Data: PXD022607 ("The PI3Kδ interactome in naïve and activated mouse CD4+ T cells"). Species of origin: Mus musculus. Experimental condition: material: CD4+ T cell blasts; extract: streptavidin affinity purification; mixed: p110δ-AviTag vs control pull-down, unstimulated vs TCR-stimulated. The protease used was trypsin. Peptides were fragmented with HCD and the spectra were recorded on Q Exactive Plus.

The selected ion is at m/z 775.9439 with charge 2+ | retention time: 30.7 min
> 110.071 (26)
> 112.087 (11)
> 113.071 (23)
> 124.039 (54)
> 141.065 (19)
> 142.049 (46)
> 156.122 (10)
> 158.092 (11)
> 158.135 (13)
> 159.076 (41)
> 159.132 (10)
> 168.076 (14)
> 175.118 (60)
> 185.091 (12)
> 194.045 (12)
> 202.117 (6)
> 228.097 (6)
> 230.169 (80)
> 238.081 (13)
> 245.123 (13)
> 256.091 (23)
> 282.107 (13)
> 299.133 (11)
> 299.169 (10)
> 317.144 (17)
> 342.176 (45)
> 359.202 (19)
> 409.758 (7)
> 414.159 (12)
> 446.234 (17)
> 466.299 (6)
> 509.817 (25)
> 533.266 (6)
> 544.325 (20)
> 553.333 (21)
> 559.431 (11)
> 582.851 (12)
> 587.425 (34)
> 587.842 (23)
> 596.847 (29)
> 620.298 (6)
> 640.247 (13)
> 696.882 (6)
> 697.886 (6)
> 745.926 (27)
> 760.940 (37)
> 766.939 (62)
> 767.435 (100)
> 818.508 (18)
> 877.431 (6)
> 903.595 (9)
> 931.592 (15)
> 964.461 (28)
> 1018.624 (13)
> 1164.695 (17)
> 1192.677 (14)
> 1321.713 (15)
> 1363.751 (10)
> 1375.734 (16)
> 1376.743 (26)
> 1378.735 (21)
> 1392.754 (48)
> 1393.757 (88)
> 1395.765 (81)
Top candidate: (+229.16)-K(+229.16)SGSISSSPSR
Estimated confidence: 99%
Also possible: -
Mods: a TMT 6/10/11-plex tag on the N-terminus and a TMT 6/10/11-plex tag on K1 | Chemical formula: C59[13C]8H117N17[15N]2O22 | Calculated monoisotopic mass: 1549.8830 Da | Precursor mass error: -6.3 ppm | Cleavages seen: 8 of 10 | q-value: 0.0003 | Protein: Delta(14)-sterol reductase LBR (Lbr, Q3U9G9) | Location: 64-74 | Organism: Mus musculus
Peaks accounted for:
> 110.071 (26) unassigned
> 112.087 (11) immonium R-NH3
> 113.071 (23) unassigned
> 124.039 (54) unassigned
> 141.065 (19) unassigned
> 142.049 (46) unassigned
> 156.122 (10) unassigned
> 158.092 (11) y1-NH3+
> 158.135 (13) unassigned
> 159.076 (41) unassigned
> 159.132 (10) unassigned
> 168.076 (14) unassigned
> 175.118 (60) y1+
> 185.091 (12) unassigned
> 194.045 (12) unassigned
> 202.117 (6) unassigned
> 228.097 (6) unassigned
> 230.169 (80) cleaved tag
> 238.081 (13) unassigned
> 245.123 (13) y2-NH3+
> 256.091 (23) unassigned
> 282.107 (13) unassigned
> 299.133 (11) unassigned
> 299.169 (10) unassigned
> 317.144 (17) unassigned
> 342.176 (45) y3-NH3+
> 359.202 (19) y3+
> 409.758 (7) unassigned
> 414.159 (12) unassigned
> 446.234 (17) y4+
> 466.299 (6) b5++
> 509.817 (25) b6++
> 533.266 (6) y5+
> 544.325 (20) b7-H2O++
> 553.333 (21) b7++
> 559.431 (11) a1+
> 582.851 (12) unassigned
> 587.425 (34) b1+
> 587.842 (23) b8-H2O++
> 596.847 (29) b8++
> 620.298 (6) y6+
> 640.247 (13) unassigned
> 696.882 (6) unassigned
> 697.886 (6) unassigned
> 745.926 (27) unassigned
> 760.940 (37) unassigned
> 766.939 (62) precursor-H2O++
> 767.435 (100) precursor-NH3++
> 818.508 (18) b4+
> 877.431 (6) y9+
> 903.595 (9) a5+
> 931.592 (15) b5+
> 964.461 (28) y10+
> 1018.624 (13) b6+
> 1164.695 (17) a8+
> 1192.677 (14) b8+
> 1321.713 (15) unassigned
> 1363.751 (10) unassigned
> 1375.734 (16) unassigned
> 1376.743 (26) unassigned
> 1378.735 (21) unassigned
> 1392.754 (48) unassigned
> 1393.757 (88) unassigned
> 1395.765 (81) unassigned